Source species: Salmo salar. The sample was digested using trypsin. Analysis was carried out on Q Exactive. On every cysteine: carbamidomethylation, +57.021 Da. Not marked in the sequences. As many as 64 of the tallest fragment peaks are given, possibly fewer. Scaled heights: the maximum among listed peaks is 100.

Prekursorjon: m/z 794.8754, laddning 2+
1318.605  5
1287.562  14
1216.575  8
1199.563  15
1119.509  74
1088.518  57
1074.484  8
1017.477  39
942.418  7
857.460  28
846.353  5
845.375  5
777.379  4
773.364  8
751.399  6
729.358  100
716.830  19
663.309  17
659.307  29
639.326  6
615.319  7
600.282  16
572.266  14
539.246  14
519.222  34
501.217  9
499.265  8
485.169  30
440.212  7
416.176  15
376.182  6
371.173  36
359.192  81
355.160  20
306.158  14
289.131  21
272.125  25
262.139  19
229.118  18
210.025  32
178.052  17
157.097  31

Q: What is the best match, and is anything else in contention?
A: (+43.01)-IDTQACKPLCPDK
Probability: 90%

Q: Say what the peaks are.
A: y2 = 262.139, y3 = 359.192, y4 = 519.222, y6 = 729.358, y7 = 857.460, y8 = 1017.477, y9 = 1088.518, y10 = 1216.575, y12 2+ = 716.830, b1 = 157.097, b2 = 272.125, b5 = 572.266, y10-NH3 2+ = 600.282, b3-H2O = 355.160, CK internal = 289.131, PLC internal = 371.173, DTQA internal = 416.176, CKPL internal = 499.265

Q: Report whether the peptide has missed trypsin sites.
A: It has none.

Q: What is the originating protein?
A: Alpha-2-HS-glycoprotein 1 (ahsg1, A0A1S3KKE9), residues 221 to 233.

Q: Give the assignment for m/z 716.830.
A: The peak at m/z 716.830 comes from y12 2+, that is, the last 12 residues (DTQACKPLCPDK), charge 2+.

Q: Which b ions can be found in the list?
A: b1, b2 and b5.